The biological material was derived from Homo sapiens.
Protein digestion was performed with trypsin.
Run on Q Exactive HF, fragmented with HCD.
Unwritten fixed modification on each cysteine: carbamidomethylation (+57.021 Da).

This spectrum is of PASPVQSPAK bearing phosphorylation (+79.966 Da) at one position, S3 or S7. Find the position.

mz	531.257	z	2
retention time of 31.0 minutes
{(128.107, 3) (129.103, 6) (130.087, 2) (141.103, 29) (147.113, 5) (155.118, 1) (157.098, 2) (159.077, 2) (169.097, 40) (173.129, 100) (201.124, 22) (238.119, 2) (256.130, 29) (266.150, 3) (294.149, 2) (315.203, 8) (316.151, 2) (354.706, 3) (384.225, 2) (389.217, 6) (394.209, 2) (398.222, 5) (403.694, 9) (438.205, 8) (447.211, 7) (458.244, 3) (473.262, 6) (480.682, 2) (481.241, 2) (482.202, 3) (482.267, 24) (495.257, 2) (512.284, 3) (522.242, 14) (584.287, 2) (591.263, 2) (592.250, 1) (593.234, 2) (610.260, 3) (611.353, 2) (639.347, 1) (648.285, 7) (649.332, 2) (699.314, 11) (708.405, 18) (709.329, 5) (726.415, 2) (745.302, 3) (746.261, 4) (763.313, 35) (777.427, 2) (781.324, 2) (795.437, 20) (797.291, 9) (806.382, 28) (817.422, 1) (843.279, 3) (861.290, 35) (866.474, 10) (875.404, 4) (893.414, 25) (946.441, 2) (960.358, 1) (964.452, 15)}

There is a fit between b3 at 256.130, y7++ at 403.694 and y7 at 806.382 and S7, and none between b3 at 256.130, y7++ at 403.694 and y7 at 806.382 and S3. The modification is assigned to S7: PASPVQS(ph)PAK.

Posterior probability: 0.99
Peak assignments: 129.103 y1-H2O, 130.087 y1-NH3, 141.103 a2, 147.113 y1, 159.077 internal AS, 169.097 b2, 201.124 y2-NH3, 238.119 b3-H2O, 256.130 b3, 315.203 y3, 354.706 y7-H3PO4++, 384.225 y4-H3PO4, 398.222 y8-H3PO4++, 403.694 y7++, 438.205 y8-H2O++, 447.211 y8++, 482.202 y4, 482.267 p-H3PO4++, 512.284 y5-H3PO4, 592.250 y5-H2O, 593.234 y5-NH3, 610.260 y5, 611.353 y6-H3PO4, 649.332 b7-H3PO4, 708.405 y7-H3PO4, 709.329 y6, 795.437 y8-H3PO4, 806.382 y7, 817.422 b9-H3PO4, 866.474 y9-H3PO4, 875.404 y8-H2O, 893.414 y8, 946.441 y9-H2O, 964.452 y9